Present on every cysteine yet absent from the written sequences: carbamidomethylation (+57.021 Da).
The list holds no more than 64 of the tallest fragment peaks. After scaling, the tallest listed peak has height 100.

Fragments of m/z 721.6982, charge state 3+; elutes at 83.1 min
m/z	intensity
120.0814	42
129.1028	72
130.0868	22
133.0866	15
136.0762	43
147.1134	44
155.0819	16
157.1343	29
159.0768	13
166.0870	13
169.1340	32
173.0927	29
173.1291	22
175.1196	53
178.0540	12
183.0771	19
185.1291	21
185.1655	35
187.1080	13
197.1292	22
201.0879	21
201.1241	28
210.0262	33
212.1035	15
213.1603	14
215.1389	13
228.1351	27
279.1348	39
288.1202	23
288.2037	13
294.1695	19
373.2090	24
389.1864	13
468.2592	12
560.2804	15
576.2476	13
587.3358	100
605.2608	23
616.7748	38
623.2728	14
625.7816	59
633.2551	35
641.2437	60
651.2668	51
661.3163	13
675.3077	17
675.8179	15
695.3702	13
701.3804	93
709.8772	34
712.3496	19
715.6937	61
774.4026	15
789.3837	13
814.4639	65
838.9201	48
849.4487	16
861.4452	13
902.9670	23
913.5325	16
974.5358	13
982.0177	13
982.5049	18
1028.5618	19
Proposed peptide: EAGTKEEPVTADVINPMALR and a sodium ion in place of a proton (+21.982 Da), position not fixed by the fragments, probability 0.90
Measured neutral mass: 2162.073 Da
Ion assignments: 587.3358 = y(5) | 701.3804 = y(6) | 814.4639 = y(7) | 715.6937 = precursor-H2O(3+) | 625.7816 = b(12)(2+) | 175.1196 = y(1) | 838.9201 = y(15)(2+) | 616.7748 = b(12)-H2O(2+) | 173.0927 = a(2) | 288.1202 = int(TAD) | 902.9670 = y(16)(2+) | 201.0879 = b(2) | 183.0771 = b(2)-H2O | 1028.5618 = y(9) | 294.1695 = y(5)(2+) | 913.5325 = y(8) | 774.4026 = y(14)(2+) | 288.2037 = y(2)

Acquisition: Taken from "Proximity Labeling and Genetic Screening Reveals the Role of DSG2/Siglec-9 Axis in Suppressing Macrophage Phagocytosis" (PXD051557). Sample from Homo sapiens. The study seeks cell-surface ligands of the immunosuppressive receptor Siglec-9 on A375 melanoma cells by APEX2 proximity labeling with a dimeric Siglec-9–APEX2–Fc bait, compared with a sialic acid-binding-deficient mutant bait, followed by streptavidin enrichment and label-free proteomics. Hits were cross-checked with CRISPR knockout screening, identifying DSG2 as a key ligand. Protease: trypsin. Acquisition details: instrument Q Exactive, fragmentation HCD.